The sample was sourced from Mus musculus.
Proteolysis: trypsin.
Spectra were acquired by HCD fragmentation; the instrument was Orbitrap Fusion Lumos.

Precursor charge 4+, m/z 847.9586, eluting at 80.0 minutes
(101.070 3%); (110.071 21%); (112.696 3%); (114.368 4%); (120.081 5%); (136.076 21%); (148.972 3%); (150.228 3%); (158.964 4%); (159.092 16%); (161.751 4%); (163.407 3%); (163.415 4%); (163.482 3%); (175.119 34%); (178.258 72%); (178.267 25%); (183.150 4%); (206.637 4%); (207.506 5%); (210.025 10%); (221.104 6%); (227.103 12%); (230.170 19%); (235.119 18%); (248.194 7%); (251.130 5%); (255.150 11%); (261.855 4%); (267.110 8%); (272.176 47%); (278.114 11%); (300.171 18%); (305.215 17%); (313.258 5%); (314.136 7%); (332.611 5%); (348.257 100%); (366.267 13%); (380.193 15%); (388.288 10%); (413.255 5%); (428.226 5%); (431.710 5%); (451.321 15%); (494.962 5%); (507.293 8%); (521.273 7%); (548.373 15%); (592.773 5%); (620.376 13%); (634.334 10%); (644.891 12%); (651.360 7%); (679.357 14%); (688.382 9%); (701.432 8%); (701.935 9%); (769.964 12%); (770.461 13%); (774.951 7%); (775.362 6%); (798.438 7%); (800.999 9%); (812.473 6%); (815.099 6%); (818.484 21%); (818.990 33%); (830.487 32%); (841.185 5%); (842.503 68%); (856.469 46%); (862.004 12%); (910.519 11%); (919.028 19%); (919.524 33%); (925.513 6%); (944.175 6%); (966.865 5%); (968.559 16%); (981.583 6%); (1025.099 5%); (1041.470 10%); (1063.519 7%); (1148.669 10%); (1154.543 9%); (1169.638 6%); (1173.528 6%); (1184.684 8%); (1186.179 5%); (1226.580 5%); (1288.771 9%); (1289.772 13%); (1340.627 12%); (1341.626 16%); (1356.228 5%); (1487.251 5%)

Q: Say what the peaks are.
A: 175.12 [y1 +R], 688.38 [y5], 856.47 [y7 +PA], 1288.77 [y8 +K[TMTpro]], 644.89 [y8^2], 701.43 [y9^2 +L], 769.96 [y10^2 +H], 818.48 [y11^2 +P], 862.00 [y12^2 +S], 919.03 [y13^2 +N], 968.56 [y14^2 +V], 1025.10 [y15^2 +L], 300.17 [b2 +WI], 413.26 [b3 +L], 679.36 [b5 +EH], 1063.52 [b9], 1226.58 [b10 +Y], 1340.63 [b11 +N], 910.52 [y13-NH3^2], 272.18 [a2], 651.36 [a5], 314.14 [int. PES], 380.19 [int. LEH], 110.07 [imm. H], 136.08 [imm. Y], 159.09 [imm. W], 305.22 [tag ion], 701.94 [y9^2 isotope], 770.46 [y10^2 isotope], 818.99 [y11^2 isotope], 919.52 [y13^2 isotope], 1289.77 [y8 isotope], 1341.63 [b11 isotope]

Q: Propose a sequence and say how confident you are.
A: WILEHPESAYNLVNSPHLK[TMTpro]PAWVLDR (high)

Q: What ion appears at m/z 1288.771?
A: The identity of the m/z 1288.771 peak is y8: the last 8 residues (KPAWVLDR), charge 1+.

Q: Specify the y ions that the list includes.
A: y1, y5, y7, y8, y9, y10, y11, y12, y13, y14 and y15.

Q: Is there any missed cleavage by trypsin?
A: None were missed.

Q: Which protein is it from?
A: Glycogen debranching enzyme (Agl, F8VPN4), residues 227 to 252.